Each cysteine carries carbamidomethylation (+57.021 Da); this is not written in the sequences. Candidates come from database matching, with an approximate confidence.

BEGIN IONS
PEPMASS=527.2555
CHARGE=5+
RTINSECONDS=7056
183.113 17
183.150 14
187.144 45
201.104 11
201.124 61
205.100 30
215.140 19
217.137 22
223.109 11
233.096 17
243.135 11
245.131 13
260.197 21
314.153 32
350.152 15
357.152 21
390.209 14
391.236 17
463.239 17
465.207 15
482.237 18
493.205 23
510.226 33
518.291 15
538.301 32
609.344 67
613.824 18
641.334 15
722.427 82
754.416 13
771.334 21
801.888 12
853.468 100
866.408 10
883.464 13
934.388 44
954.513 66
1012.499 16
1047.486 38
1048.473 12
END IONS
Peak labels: b7 934.388; b8 1047.486; b6 771.334; y10(2+) 613.824; y8 1012.499; y5 641.334; y7 883.464; y6 754.416; b14-H2O(2+) 866.408
Peptide: FEEHDIYLPMMTLEELDNHKK (probable, 90%)
Formula: C117H178N28O37S2
Theoretical neutral mass: 2631.2349 Da
Precursor error: +2.4 ppm
Backbone bonds with an ion: 8 of 20
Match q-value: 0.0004
Species: Cupriavidus metallidurans
Measured neutral mass: 2631.241 Da
Residues whose order the peaks leave open: F1-I6, P9-M11, T12-L13, D17-K21
Further peaks fit a co-eluting peptide: VTMLAFMIK [z=2] - b2 201.124; y2 260.197; y3 391.236; y4 538.301; y5 609.344; y6 722.427; y7 853.468; y8 954.513

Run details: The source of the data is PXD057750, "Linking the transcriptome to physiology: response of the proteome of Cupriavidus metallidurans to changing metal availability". The material is from Cupriavidus metallidurans CH34. Conditions of this sample: medium: Tris-buffered mineral salt medium with sodium gluconate. Digestion: trypsin. The instrument was Orbitrap Exploris 480, and the fragmentation method was HCD.